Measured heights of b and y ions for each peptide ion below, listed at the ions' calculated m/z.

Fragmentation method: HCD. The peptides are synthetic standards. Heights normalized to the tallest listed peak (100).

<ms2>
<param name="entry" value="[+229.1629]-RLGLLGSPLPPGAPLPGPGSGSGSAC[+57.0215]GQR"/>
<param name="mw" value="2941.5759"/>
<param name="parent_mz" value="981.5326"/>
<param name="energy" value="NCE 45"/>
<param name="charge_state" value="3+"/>
<peakList>
<peak mz="175.119" intensity="48" assignment="y1"/>
<peak mz="193.639" intensity="2" assignment="b1++"/>
<peak mz="303.178" intensity="7" assignment="y2"/>
<peak mz="335.234" intensity="4" assignment="b4++"/>
<peak mz="360.199" intensity="14" assignment="y3"/>
<peak mz="386.271" intensity="25" assignment="b1"/>
<peak mz="391.776" intensity="8" assignment="b5++"/>
<peak mz="420.287" intensity="25" assignment="b6++"/>
<peak mz="463.803" intensity="46" assignment="b7++"/>
<peak mz="512.217" intensity="6" assignment="y11++"/>
<peak mz="512.329" intensity="36" assignment="b8++"/>
<peak mz="520.230" intensity="17" assignment="y4"/>
<peak mz="556.377" intensity="7" assignment="b3"/>
<peak mz="560.744" intensity="16" assignment="y12++"/>
<peak mz="568.871" intensity="40" assignment="b9++"/>
<peak mz="591.267" intensity="21" assignment="y5"/>
<peak mz="617.398" intensity="18" assignment="b10++"/>
<peak mz="637.781" intensity="11" assignment="y14++"/>
<peak mz="669.461" intensity="14" assignment="b4"/>
<peak mz="678.299" intensity="16" assignment="y6"/>
<peak mz="694.435" intensity="13" assignment="b12++"/>
<peak mz="729.953" intensity="7" assignment="b13++"/>
<peak mz="735.320" intensity="33" assignment="y7"/>
<peak mz="782.545" intensity="12" assignment="b5"/>
<peak mz="822.352" intensity="29" assignment="y8"/>
<peak mz="839.566" intensity="20" assignment="b6"/>
<peak mz="879.374" intensity="58" assignment="y9"/>
<peak mz="926.598" intensity="32" assignment="b7"/>
<peak mz="966.406" intensity="48" assignment="y10"/>
<peak mz="1023.427" intensity="64" assignment="y11"/>
<peak mz="1023.651" intensity="23" assignment="b8"/>
<peak mz="1120.480" intensity="31" assignment="y12"/>
<peak mz="1136.735" intensity="57" assignment="b9"/>
<peak mz="1177.501" intensity="56" assignment="y13"/>
<peak mz="1274.554" intensity="100" assignment="y14"/>
<peak mz="1458.899" intensity="4" assignment="b13"/>
<peak mz="1484.691" intensity="15" assignment="y16"/>
<peak mz="1612.750" intensity="5" assignment="y18"/>
<peak mz="1709.802" intensity="5" assignment="y19"/>
</peakList>
</ms2>

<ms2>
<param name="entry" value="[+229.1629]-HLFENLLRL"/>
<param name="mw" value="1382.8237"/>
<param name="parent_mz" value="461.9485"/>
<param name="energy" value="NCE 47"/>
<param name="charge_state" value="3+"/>
<peakList>
<peak mz="184.118" intensity="7" assignment="b1++"/>
<peak mz="288.203" intensity="14" assignment="y2"/>
<peak mz="367.229" intensity="100" assignment="b1"/>
<peak mz="401.287" intensity="13" assignment="y3"/>
<peak mz="480.313" intensity="23" assignment="b2"/>
<peak mz="514.371" intensity="4" assignment="y4"/>
<peak mz="628.414" intensity="5" assignment="y5"/>
<peak mz="757.457" intensity="3" assignment="y6"/>
</peakList>
</ms2>

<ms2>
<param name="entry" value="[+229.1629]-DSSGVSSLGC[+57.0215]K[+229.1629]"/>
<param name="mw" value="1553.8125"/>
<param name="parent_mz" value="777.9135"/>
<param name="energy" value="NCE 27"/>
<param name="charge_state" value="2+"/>
<peakList>
<peak mz="345.197" intensity="100" assignment="b1"/>
<peak mz="376.276" intensity="43" assignment="y1"/>
<peak mz="432.229" intensity="33" assignment="b2"/>
<peak mz="519.261" intensity="32" assignment="b3"/>
<peak mz="536.306" intensity="18" assignment="y2"/>
<peak mz="576.283" intensity="28" assignment="b4"/>
<peak mz="593.328" intensity="63" assignment="y3"/>
<peak mz="675.351" intensity="60" assignment="b5"/>
<peak mz="706.412" intensity="21" assignment="y4"/>
<peak mz="762.383" intensity="31" assignment="b6"/>
<peak mz="793.444" intensity="29" assignment="y5"/>
<peak mz="849.415" intensity="24" assignment="b7"/>
<peak mz="880.476" intensity="59" assignment="y6"/>
<peak mz="962.499" intensity="26" assignment="b8"/>
<peak mz="979.544" intensity="8" assignment="y7"/>
<peak mz="1019.521" intensity="11" assignment="b9"/>
<peak mz="1036.566" intensity="14" assignment="y8"/>
<peak mz="1123.598" intensity="11" assignment="y9"/>
<peak mz="1179.551" intensity="7" assignment="b10"/>
<peak mz="1210.630" intensity="29" assignment="y10"/>
</peakList>
</ms2>

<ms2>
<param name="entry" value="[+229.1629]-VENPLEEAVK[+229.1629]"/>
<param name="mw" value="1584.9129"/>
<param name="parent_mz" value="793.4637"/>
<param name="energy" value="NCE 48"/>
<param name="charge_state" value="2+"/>
<peakList>
<peak mz="329.239" intensity="100" assignment="b1"/>
<peak mz="376.276" intensity="68" assignment="y1"/>
<peak mz="458.281" intensity="93" assignment="b2"/>
<peak mz="459.279" intensity="18" assignment="y6++"/>
<peak mz="475.344" intensity="20" assignment="y2"/>
<peak mz="546.381" intensity="18" assignment="y3"/>
<peak mz="572.324" intensity="59" assignment="b3"/>
<peak mz="669.377" intensity="14" assignment="b4"/>
<peak mz="675.424" intensity="7" assignment="y4"/>
<peak mz="782.461" intensity="7" assignment="b5"/>
<peak mz="804.466" intensity="4" assignment="y5"/>
<peak mz="911.504" intensity="8" assignment="b6"/>
<peak mz="917.551" intensity="1" assignment="y6"/>
<peak mz="1014.603" intensity="3" assignment="y7"/>
<peak mz="1040.546" intensity="4" assignment="b7"/>
<peak mz="1111.583" intensity="2" assignment="b8"/>
</peakList>
</ms2>

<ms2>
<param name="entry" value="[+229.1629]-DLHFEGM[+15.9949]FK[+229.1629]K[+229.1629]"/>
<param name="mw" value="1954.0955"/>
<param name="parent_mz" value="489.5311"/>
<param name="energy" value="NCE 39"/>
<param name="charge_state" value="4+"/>
<peakList>
<peak mz="298.174" intensity="60" assignment="b3++"/>
<peak mz="345.197" intensity="66" assignment="b1"/>
<peak mz="362.224" intensity="1" assignment="y5+++"/>
<peak mz="367.270" intensity="8" assignment="y2++"/>
<peak mz="371.708" intensity="12" assignment="b4++"/>
<peak mz="376.276" intensity="16" assignment="y1"/>
<peak mz="436.229" intensity="15" assignment="b5++"/>
<peak mz="440.805" intensity="20" assignment="y3++"/>
<peak mz="458.281" intensity="100" assignment="b2"/>
<peak mz="464.740" intensity="9" assignment="b6++"/>
<peak mz="499.948" intensity="2" assignment="y8+++"/>
<peak mz="514.322" intensity="2" assignment="y4++"/>
<peak mz="542.833" intensity="18" assignment="y5++"/>
<peak mz="595.340" intensity="52" assignment="b3"/>
<peak mz="607.354" intensity="11" assignment="y6++"/>
<peak mz="680.889" intensity="6" assignment="y7++"/>
<peak mz="733.534" intensity="1" assignment="y2"/>
<peak mz="742.409" intensity="2" assignment="b4"/>
</peakList>
</ms2>

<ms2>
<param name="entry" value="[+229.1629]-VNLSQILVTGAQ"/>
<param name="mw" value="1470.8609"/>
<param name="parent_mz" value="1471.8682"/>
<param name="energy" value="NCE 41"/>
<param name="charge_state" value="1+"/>
<peakList>
<peak mz="147.076" intensity="4" assignment="y1"/>
<peak mz="329.239" intensity="46" assignment="b1"/>
<peak mz="443.282" intensity="86" assignment="b2"/>
<peak mz="556.366" intensity="45" assignment="b3"/>
<peak mz="643.398" intensity="71" assignment="b4"/>
<peak mz="771.456" intensity="100" assignment="b5"/>
<peak mz="884.540" intensity="37" assignment="b6"/>
<peak mz="997.624" intensity="12" assignment="b7"/>
</peakList>
</ms2>